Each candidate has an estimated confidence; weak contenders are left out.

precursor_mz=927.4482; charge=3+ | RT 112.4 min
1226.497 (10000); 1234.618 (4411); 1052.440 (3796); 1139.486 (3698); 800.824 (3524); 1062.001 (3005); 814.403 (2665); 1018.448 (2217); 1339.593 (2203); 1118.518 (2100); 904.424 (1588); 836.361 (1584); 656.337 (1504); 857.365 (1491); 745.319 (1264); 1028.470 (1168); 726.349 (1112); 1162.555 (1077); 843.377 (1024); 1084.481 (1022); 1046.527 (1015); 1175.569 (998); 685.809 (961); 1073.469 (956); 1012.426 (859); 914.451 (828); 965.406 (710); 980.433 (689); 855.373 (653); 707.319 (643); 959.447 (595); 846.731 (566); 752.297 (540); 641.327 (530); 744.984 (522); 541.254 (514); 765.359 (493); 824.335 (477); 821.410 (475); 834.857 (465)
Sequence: ATEGVTVSEVVEDETPSHVSAPTEPGR, 60%; alternatively anything else, 40%
Assignments: 541.254 b6-H2O | 656.337 y6 | 814.403 y8 | 904.424 y17^2 | 1062.001 y20^2 | 1234.618 y12

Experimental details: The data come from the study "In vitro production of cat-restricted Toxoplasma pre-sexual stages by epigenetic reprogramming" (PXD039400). Species listed for the study: Homo sapiens and Toxoplasma gondii RH. The sample: strain: RH AP2XII-1 mAID / AP2XI-2 mAID; material: infected human foreskin fibroblast cells; genotype: AP2XII-1 and AP2XI-2 conditional double knockdown (auxin-inducible degron); treatment: indole-3-acetic acid (AP2 depletion); time: 48 h; medium: DMEM with 10% fetal bovine serum. The digest was prepared with trypsin. Instrument used: Q Exactive HF.